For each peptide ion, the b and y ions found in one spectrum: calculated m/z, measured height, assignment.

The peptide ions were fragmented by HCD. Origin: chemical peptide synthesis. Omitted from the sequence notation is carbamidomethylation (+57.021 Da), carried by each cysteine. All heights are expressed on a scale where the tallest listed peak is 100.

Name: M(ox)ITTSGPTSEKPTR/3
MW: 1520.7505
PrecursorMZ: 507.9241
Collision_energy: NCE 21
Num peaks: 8
261.1267 17 b_2
362.1744 4 b_3
458.2484 1 y_8 2+
486.7591 8 y_9 2+
530.2751 10 y_10 2+
580.7990 19 y_11 2+
631.3228 100 y_12 2+
687.8648 5 y_13 2+

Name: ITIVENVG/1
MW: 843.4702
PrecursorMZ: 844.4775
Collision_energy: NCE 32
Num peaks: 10
175.1077 11 y_2
215.1390 100 b_2
289.1506 11 y_3
328.2231 58 b_3
418.1932 11 y_4
427.2915 50 b_4
517.2617 5 y_5
556.3341 29 b_5
670.3770 34 b_6
769.4454 42 b_7

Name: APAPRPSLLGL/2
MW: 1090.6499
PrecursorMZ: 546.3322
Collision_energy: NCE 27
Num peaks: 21
132.1019 25 y_1
169.0972 40 b_2
189.1234 100 y_2
240.1343 28 b_3
302.2074 19 y_3
395.7321 17 b_8 2+
426.7687 5 y_8 2+
452.2742 44 b_9 2+
462.2873 3 y_9 2+
480.7849 34 b_10 2+
493.2881 6 b_5
510.8137 63 y_10 2+
599.3763 4 y_6
677.3729 3 b_7
755.4774 1 y_7
790.4570 53 b_8
852.5302 44 y_8
903.5411 64 b_9
923.5673 27 y_9
960.5625 21 b_10
1020.6201 3 y_10

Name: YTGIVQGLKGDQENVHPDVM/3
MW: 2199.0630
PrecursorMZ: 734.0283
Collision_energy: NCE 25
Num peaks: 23
150.0583 7 y_1
265.1183 35 b_2
322.1397 12 b_3
435.2238 15 b_4
461.2065 22 y_4
534.2922 5 b_5
598.2654 9 y_5
662.3508 2 b_6
684.8143 5 y_12 2+
695.3541 5 b_13 2+
741.3563 4 y_13 2+
769.8670 25 y_14 2+
811.3767 3 y_7
833.8963 27 y_15 2+
870.4392 5 b_16 2+
883.4305 72 y_16 2+
939.9725 7 y_17 2+
968.4833 100 y_18 2+
976.4791 5 b_18 2+
1019.0071 23 y_19 2+
1026.0133 5 b_19 2+
1068.4779 3 y_9
1240.5262 5 y_11

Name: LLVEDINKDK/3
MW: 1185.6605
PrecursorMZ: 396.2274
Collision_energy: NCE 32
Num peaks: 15
147.1128 13 y_1
227.1754 28 b_2
262.1397 23 y_2
309.1845 5 y_5 2+
326.2438 2 b_3
366.6980 6 y_6 2+
390.2347 28 y_3
431.2193 13 y_7 2+
480.7535 22 y_8 2+
504.2776 50 y_4
537.2955 4 y_9 2+
617.3617 40 y_5
732.3887 84 y_6
861.4312 100 y_7
960.4996 10 y_8

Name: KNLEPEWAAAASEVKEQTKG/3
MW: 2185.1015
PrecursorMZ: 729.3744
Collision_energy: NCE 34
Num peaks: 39
204.1343 45 y_2
243.1452 17 b_2
305.1819 26 y_3
345.6927 7 y_6 2+
356.1872 2 b_6 2+
356.2292 19 b_3
395.2269 12 y_7 2+
433.2405 17 y_4
449.2269 38 b_7 2+
484.7455 79 b_8 2+
485.2718 79 b_4
503.2642 26 y_9 2+
520.2640 52 b_9 2+
538.7828 19 y_10 2+
555.7825 19 b_10 2+
562.2831 40 y_5
574.3013 14 y_11 2+
591.3011 7 b_11 2+
609.8199 12 y_12 2+
645.3384 12 y_13 2+
690.3781 52 y_6
711.3672 100 b_6
738.3781 17 y_14 2+
789.4465 33 y_7
851.4258 48 y_16 2+
897.4465 48 b_7
918.4891 19 y_8
941.4707 10 b_17 2+
968.4836 48 b_8
972.4891 5 y_18 2+
1005.5211 52 y_9
1029.5105 10 y_19 2+
1039.5208 31 b_9
1076.5582 45 y_10
1110.5579 10 b_10
1147.5953 31 y_11
1181.5950 5 b_11
1218.6324 24 y_12
1289.6696 10 y_13